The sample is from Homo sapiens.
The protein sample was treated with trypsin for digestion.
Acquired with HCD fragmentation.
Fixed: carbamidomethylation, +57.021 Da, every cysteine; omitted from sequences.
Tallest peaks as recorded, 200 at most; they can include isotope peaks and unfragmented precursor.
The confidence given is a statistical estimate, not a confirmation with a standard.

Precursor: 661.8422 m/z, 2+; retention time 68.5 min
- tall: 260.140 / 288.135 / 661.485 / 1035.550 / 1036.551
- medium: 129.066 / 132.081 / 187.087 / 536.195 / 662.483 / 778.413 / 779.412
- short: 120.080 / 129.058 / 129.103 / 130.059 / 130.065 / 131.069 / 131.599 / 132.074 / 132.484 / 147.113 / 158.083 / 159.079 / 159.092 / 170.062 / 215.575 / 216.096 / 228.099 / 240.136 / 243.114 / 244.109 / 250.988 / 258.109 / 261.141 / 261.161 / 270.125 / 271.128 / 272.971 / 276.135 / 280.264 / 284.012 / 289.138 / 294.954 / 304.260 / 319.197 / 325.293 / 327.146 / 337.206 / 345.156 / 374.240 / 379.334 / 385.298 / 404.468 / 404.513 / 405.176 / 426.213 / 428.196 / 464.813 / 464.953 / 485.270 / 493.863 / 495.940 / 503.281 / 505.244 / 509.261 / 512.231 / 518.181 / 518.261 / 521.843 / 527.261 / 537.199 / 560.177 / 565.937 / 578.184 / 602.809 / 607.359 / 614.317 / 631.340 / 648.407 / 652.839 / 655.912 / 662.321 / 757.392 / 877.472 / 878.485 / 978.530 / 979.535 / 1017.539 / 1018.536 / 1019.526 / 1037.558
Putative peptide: TWGTVFQELNK, probability 99%
PTMs: none | Molecular formula: C61H91N15O18 | Theoretical neutral mass: 1321.6667 Da | Precursor error: +2.4 ppm | Bond coverage: 9 of 10 | From protein: Tryptophan 5-hydroxylase 1 (TPH1, P17752) | Species: Homo sapiens | Precursor neutral mass: 1321.670 Da
Peak annotations:
* 120.080 = immonium F
* 129.103 = y1-H2O
* 147.113 = y1
* 159.092 = immonium W
* 244.109 = internal-WG
* 258.109 = internal-QE
* 260.140 = a2
* 261.141 = a2 iso1
* 261.161 = y2
* 270.125 = b2-H2O
* 276.135 = internal-FQ
* 288.135 = b2
* 289.138 = b2 iso1
* 327.146 = b3-H2O
* 345.156 = b3
* 374.240 = y3
* 405.176 = internal-FQE
* 428.196 = b4-H2O
* 485.270 = y4-H2O
* 503.281 = y4
* 518.261 = internal-FQEL
* 527.261 = b5-H2O
* 602.809 = y10-NH3^2
* 614.317 = y5-NH3
* 631.340 = y5
* 652.839 = precursor-H2O^2
* 778.413 = y6
* 779.412 = y6 iso1
* 877.472 = y7
* 978.530 = y8
* 979.535 = y8 iso1
* 1017.539 = y9-H2O
* 1018.536 = y9-H2O iso1
* 1035.550 = y9
* 1036.551 = y9 iso1
* 1037.558 = y9 iso2